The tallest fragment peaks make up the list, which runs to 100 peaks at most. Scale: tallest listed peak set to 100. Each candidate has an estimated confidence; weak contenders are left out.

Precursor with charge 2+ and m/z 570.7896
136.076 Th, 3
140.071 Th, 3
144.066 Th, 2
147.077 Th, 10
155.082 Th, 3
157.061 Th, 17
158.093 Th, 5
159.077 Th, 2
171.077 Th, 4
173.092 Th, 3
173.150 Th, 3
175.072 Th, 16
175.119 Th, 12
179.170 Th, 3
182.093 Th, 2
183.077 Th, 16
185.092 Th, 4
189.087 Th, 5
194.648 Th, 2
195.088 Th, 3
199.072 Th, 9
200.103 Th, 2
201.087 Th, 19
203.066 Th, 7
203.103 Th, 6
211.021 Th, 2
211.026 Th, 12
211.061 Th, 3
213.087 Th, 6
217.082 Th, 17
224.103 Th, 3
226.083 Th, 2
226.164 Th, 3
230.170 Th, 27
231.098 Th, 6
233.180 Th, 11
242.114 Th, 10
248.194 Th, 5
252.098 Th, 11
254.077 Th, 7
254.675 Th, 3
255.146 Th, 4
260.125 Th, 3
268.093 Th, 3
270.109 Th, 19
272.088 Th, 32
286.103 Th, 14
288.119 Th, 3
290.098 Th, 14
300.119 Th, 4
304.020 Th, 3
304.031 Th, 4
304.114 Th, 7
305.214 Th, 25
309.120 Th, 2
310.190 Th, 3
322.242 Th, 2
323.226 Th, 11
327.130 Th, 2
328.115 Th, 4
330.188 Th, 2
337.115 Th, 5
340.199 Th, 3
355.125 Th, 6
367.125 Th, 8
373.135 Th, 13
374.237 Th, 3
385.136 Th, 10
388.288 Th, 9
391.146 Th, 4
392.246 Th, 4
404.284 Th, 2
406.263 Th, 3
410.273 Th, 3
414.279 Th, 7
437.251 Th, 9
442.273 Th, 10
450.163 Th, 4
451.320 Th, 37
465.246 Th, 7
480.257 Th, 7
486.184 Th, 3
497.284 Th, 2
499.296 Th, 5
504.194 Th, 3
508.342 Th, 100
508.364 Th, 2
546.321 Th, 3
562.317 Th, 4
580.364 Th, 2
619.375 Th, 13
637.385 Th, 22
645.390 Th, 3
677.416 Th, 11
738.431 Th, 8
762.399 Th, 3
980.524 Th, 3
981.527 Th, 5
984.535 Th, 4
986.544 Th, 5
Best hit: (+42.01)-ASSDTEGK(+304.21) (high, 99%)
Modified residues: acetylation on the N-terminus and a TMTpro tag on K8 | Calculated mass: 1139.5631 Da | Precursor error: +1.4 ppm | Bonds covered: 6 of 7 | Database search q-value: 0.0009 | Protein: Kynurenine 3-monooxygenase (Kmo, O88867) | Taxon: Rattus norvegicus | Order taken from the database: A1-S2
Peaks accounted for: 173.092 = a2 | 183.077 = b2-H2O | 201.087 = b2 | 260.125 = a3 | 270.109 = b3-H2O | 272.088 = internal SSD-H2O | 286.103 = internal SDT-H2O | 288.119 = b3 | 290.098 = internal SSD | 304.114 = internal SDT | 305.214 = intact tag | 385.136 = b4-H2O | 391.146 = internal SSDT | 451.320 = y1 | 486.184 = b5-H2O | 504.194 = b5 | 508.342 = y2 | 619.375 = y3-H2O | 637.385 = y3 | 738.431 = y4

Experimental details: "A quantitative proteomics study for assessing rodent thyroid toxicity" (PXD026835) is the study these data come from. Organism: Rattus norvegicus. The digesting enzyme was trypsin. Instrument: Q Exactive HF (fragmentation by HCD).